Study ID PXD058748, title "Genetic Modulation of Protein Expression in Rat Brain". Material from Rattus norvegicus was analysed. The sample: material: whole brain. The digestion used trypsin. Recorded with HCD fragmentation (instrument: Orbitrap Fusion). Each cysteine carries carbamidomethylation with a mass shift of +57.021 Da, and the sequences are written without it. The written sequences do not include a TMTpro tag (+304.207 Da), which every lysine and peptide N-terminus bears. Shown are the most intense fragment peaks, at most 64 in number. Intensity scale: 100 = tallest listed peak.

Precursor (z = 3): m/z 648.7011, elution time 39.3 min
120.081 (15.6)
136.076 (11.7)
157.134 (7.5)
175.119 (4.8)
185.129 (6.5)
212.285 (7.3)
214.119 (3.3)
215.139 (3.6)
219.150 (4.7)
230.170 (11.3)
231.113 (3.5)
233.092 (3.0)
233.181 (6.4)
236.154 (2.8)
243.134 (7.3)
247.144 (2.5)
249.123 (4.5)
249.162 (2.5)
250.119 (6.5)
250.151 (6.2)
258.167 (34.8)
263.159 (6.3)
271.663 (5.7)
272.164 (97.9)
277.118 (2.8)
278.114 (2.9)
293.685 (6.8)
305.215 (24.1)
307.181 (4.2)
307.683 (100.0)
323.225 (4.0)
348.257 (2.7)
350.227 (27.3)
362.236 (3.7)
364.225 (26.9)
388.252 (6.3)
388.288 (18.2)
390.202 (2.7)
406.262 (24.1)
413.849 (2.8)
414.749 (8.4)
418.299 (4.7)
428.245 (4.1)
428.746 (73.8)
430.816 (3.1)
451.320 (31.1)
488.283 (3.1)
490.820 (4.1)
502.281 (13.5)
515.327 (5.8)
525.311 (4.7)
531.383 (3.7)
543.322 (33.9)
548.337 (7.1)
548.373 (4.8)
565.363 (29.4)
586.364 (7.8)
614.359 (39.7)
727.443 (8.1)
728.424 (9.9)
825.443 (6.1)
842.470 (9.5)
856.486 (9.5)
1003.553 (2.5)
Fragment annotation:
y1 +K 451.32
y2 +N 565.36
y3 +Y 728.42
y4 +N 842.47
b1 +T 406.26
b2 +H 543.32
b2^2 272.16
b3 +A 614.36
b3^2 307.68
b4 +I 727.44
b4^2 364.23
b5 +E 856.49
b5^2 428.75
b6 +F 1003.55
b6^2 502.28
y2-17 548.34
y4-17 825.44
b2-18 525.31
b2-18^2 263.16
a2 515.33
a3 586.36
AI-28 internal 157.13
AI internal 185.13
VN internal 214.12
IE-28 internal 215.14
FV-28 internal 219.15
IE internal 243.13
FV internal 247.14
EF-28 internal 249.12
NY-28 internal 250.12
EF internal 277.12
NY internal 278.11
IEF internal 390.20
imm F 120.08
imm Y 136.08
whole tag 305.22
Peptide: THAIEFVNYNK
Match confidence: high
Modifications: only the fixed ones
Elemental formula: C77[13C]14H140N18[15N]4O24
Calculated monoisotopic mass: 1943.0762 Da
Intensity explained: 77%
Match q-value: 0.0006